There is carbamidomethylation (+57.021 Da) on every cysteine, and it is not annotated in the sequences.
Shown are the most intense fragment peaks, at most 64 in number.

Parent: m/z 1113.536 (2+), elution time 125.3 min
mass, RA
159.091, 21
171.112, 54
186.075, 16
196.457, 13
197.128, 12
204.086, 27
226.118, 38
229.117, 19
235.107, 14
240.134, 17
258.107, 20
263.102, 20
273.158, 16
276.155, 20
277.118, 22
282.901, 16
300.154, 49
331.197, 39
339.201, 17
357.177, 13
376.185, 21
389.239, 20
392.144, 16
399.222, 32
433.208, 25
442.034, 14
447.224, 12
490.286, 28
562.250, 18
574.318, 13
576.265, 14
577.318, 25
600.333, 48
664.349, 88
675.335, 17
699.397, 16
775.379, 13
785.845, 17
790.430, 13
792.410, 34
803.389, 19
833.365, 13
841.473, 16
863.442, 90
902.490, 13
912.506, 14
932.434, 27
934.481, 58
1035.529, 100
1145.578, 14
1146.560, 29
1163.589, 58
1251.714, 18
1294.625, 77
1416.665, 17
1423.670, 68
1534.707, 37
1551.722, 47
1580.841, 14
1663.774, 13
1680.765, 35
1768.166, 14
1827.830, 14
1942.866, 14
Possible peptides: {"VALDFEQEMQTAAQSSTLEK": "confident"}
Formula: C94H152N24O36S
Monoisotopic mass: 2225.0522 Da
Share of listed intensity explained: 69%
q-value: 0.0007
Precursor neutral mass: 2225.057 Da
Annotation: b2 at 171.112, internal LD at 229.117, internal DF-CO at 235.107, internal EQ at 258.107, internal DF at 263.102, y2 at 276.155, internal FE at 277.118, internal ALD at 300.154, internal LDF at 376.185, y3 at 389.239, internal DFE at 392.144, b4 at 399.222, internal ALDF at 447.224, y4 at 490.286, y5 at 577.318, y6 at 664.349, b6 at 675.335, y7-NH3 at 775.379, y7 at 792.410, b7 at 803.389, y8 at 863.442, b8 at 932.434, y9 at 934.481, y10 at 1035.529, y11-H2O at 1145.578, y11-NH3 at 1146.560, y11 at 1163.589, y12 at 1294.625, y13 at 1423.670, y14-NH3 at 1534.707, y14 at 1551.722, y15 at 1680.765, y16 at 1827.830, y17 at 1942.866

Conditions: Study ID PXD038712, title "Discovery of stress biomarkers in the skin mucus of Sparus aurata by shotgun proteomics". Species sampled: Sparus aurata. Conditions of this sample: material: skin mucus; treatment: hypoxia. The peptides result from digestion with trypsin. Which instrument? Q Exactive.